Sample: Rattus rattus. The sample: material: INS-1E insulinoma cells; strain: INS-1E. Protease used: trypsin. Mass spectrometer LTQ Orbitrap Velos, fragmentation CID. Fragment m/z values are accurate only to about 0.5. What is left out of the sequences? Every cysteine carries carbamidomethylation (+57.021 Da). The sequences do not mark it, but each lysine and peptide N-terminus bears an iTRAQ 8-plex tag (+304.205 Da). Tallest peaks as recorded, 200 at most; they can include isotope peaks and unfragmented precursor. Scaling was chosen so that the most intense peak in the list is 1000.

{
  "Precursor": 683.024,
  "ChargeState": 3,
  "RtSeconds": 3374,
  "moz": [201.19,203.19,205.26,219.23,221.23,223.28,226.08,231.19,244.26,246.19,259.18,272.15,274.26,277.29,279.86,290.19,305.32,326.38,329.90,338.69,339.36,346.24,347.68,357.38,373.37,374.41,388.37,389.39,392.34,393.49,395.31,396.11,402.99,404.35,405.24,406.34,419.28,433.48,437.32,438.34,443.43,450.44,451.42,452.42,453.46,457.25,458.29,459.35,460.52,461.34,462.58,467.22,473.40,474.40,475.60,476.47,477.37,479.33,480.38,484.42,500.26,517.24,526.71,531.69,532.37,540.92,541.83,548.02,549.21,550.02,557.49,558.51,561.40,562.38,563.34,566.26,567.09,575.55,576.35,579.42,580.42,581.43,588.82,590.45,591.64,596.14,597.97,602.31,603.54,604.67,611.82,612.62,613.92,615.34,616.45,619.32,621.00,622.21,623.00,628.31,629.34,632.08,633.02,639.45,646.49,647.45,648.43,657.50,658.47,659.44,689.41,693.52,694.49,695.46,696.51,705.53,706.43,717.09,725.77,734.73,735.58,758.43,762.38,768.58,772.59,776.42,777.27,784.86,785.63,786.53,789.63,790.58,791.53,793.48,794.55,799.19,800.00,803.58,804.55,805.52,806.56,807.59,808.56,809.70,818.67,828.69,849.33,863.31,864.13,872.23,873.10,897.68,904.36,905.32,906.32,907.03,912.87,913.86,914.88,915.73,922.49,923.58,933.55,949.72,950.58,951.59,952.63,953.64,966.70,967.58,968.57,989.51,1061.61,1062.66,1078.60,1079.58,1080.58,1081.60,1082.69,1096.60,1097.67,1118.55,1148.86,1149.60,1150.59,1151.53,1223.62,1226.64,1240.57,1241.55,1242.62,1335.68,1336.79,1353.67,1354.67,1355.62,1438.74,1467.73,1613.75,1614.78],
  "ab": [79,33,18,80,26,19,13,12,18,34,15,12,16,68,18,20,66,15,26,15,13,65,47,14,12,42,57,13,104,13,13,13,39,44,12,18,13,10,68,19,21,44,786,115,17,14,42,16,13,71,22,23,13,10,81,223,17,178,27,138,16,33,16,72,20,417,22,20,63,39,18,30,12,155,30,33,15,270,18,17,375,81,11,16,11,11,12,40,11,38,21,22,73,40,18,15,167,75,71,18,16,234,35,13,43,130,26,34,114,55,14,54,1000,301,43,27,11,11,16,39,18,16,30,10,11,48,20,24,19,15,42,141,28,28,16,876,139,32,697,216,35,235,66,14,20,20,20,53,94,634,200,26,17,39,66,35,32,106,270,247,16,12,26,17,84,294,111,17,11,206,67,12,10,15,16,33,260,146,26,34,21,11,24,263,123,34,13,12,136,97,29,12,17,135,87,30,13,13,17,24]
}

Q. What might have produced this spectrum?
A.
1) SSPVEFECINEK: 0.99

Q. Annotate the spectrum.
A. 451.42: y1 | 580.42: y2 | 694.49: y3 | 807.59: y4 | 404.35: y4^2+ | 967.58: y5 | 484.42: y5^2+ | 1096.60: y6 | 392.34: b1 | 479.33: b2 | 804.55: b5 | 951.59: b6 | 476.47: b6^2+ | 1080.58: b7 | 540.92: b7^2+ | 1240.57: b8 | 621.00: b8^2+ | 1353.67: b9 | 799.19: b11^2+ | 562.38: y2-H2O | 789.63: y4-H2O | 950.58: y5-NH3 | 461.34: b2-H2O | 657.50: b4-H2O | 658.47: b4-NH3 | 933.55: b6-H2O | 647.45: a4 | 393.49: b1 isotope | 452.42: y1 isotope | 480.38: b2 isotope | 563.34: y2-H2O isotope | 581.43: y2 isotope | 659.44: b4-NH3 isotope | 695.46: y3 isotope | 805.52: b5 isotope | 808.56: y4 isotope | 952.63: b6 isotope | 968.57: y5 isotope | 1081.60: b7 isotope | 1097.67: y6 isotope | 1241.55: b8 isotope | 1354.67: b9 isotope

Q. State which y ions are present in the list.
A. y1, y2, y3, y4, y5 and y6.

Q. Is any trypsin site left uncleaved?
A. The peptide contains none.